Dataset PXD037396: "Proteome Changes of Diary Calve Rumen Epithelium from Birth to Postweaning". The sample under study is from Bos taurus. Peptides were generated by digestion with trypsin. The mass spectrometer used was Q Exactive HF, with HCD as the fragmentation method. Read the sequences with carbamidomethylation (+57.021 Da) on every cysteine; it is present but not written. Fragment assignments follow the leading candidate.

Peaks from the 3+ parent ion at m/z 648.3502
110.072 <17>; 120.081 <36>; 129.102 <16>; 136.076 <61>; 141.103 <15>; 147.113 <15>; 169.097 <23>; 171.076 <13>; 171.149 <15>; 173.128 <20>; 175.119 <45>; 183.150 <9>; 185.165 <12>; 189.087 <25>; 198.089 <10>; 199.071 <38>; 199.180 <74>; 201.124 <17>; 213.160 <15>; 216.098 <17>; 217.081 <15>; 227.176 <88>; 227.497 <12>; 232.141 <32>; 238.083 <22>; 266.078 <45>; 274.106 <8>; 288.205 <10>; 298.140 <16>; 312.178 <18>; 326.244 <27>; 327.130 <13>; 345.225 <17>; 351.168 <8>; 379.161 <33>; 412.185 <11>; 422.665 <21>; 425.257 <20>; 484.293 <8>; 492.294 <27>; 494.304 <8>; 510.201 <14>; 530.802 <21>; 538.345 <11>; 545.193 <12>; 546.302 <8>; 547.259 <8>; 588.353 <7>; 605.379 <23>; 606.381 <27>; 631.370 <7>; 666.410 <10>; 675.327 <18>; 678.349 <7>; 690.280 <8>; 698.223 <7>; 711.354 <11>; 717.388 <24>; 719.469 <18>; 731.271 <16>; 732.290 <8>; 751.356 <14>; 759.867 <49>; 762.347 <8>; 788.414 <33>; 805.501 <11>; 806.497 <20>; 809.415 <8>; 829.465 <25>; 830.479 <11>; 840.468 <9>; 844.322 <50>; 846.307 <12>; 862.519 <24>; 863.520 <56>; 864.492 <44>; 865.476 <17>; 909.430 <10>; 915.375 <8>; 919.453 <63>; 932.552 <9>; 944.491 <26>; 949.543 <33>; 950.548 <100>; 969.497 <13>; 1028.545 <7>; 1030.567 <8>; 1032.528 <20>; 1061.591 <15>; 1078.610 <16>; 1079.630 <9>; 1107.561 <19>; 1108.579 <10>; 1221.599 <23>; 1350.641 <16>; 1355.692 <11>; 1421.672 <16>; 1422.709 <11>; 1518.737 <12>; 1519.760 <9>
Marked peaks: [(110.07, "Imm-H"), (136.08, "Imm-Y"), (175.12, "y1"), (199.18, "a2"), (227.18, "b2"), (298.14, "internal PAE"), (312.18, "y2"), (326.24, "b3"), (412.19, "internal PAEN"), (425.26, "y3"), (538.35, "y4"), (666.41, "y5"), (711.35, "y11++"), (751.36, "y12-NH3++"), (759.87, "y12++"), (809.42, "y13++"), (829.47, "y6"), (944.49, "y7"), (1107.56, "y8"), (1221.60, "y9"), (1350.64, "y10"), (1421.67, "y11"), (1518.74, "y12")]
Top hit: ILVVPAENYDYQILHR
Posterior probability: 0.99
Modifications: none
Molecular formula: C90H139N23O25
Calculated mass: 1942.0312 Da
Intensity explained: 30%
Bonds covered: 14 of 15
Protein's organism: Bos taurus
Order taken from the database: none
Likely co-fragmented peptide: DTQSGSLLFIGR/2 at m/z 647.34, with b2 217.08, y2 232.14, y3 345.23, y4 492.29, y5 605.38, y8 862.52, y9 949.54